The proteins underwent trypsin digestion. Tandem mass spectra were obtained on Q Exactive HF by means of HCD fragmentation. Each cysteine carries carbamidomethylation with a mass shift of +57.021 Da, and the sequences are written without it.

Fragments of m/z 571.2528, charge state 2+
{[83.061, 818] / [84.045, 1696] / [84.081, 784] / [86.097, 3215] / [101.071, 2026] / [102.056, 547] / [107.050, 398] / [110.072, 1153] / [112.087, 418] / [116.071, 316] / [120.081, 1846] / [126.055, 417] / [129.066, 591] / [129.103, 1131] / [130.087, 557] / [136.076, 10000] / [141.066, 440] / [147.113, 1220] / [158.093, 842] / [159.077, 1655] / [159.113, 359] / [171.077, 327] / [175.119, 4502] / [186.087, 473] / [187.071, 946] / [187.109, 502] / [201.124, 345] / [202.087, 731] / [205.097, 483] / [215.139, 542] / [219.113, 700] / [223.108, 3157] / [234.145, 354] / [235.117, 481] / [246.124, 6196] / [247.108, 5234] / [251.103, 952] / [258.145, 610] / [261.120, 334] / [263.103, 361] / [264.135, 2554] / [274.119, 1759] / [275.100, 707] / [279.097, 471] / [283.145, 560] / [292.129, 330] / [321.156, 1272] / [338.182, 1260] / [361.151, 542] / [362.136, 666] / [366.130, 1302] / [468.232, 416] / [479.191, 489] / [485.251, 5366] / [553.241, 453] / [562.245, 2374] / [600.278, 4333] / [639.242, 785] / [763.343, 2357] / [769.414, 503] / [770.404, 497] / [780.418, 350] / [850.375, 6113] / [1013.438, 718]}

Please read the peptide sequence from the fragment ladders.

Precursor m/z 571.2528 at 2+ works out to 1140.491 Da neutral mass.

y ladder, read from the C-terminal end, beginning with water plus a proton (19.018):
y1 175.119: +156.101 = R
y2 338.182: +163.063 = Y
y3 485.251: +147.069 = F
y4 600.278: +115.027 = D
y5 763.343: +163.065 = Y
y6 850.375: +87.032 = S
y7 1013.438: +163.063 = Y
Step from the last y ion to MH+: 128.06 = Q

So the match is QYSYDFYR, and its mass works out to 1140.488 Da.

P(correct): 0.99
Explained peaks: Imm-Q-NH3 (84.05) | a1 (101.07) | Imm-R-NH3 (112.09) | Imm-F (120.08) | Imm-Y (136.08) | y1-NH3 (158.09) | y1 (175.12) | YS-CO internal (223.11) | YS internal (251.10) | DF internal (263.10) | a2 (264.14) | b2-H2O (274.12) | b2-NH3 (275.10) | YD internal (279.10) | b2 (292.13) | y2-NH3 (321.16) | y2 (338.18) | b3-H2O (361.15) | b3-NH3 (362.14) | SYD internal (366.13) | y3 (485.25) | p-H2O++ (562.25) | y4 (600.28) | b5-H2O (639.24) | y5 (763.34) | y6 (850.38) | y7 (1013.44)